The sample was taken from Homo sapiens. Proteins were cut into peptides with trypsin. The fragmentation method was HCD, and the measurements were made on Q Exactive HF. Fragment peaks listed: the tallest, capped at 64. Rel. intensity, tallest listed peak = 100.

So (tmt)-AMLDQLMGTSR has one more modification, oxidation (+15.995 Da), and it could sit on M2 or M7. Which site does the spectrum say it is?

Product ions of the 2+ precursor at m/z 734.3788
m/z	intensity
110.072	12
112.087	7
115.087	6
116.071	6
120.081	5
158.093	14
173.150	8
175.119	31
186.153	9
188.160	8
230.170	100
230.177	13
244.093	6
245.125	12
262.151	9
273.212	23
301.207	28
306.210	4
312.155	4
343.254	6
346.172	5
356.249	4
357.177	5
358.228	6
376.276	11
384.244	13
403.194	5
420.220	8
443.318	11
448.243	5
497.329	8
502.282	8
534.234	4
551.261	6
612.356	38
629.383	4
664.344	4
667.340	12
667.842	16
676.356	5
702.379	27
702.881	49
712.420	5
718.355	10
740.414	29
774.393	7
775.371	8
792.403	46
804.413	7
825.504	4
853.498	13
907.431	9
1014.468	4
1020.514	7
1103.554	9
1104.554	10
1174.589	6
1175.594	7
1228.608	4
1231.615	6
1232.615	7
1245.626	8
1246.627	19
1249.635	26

The modification sits at M2, so the peptide is (tmt)-AM(ox)LDQLMGTSR. Compatible with y7+ at 792.403, b5+ at 804.413 and y8+ at 907.431: M2. Not compatible: M7.

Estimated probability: 0.99
Fragment ions: 112.09 [imm(R-NH3)], 158.09 [y1-NH3+], 175.12 [y1+], 230.17 [whole tag], 245.13 [y2-NH3+], 262.15 [y2+], 273.21 [a1+], 301.21 [b1+], 346.17 [y3-NH3+], 357.18 [int LDQ], 384.24 [b2-CH4SO+], 403.19 [y4-NH3+], 420.22 [y4+], 448.24 [b2+], 497.33 [b3-CH4SO+], 534.23 [y5-NH3+], 551.26 [y5+], 612.36 [b4-CH4SO+], 664.34 [y6+], 676.36 [b4+], 702.38 [precursor-CH4SO++], 740.41 [b5-CH4SO+], 774.39 [y7-H2O+], 775.37 [y7-NH3+], 792.40 [y7+], 804.41 [b5+], 853.50 [b6-CH4SO+], 907.43 [y8+], 1020.51 [y9+], 1103.55 [y10-CH4SO+], 1104.55 [y10-CH4SO+ isotope]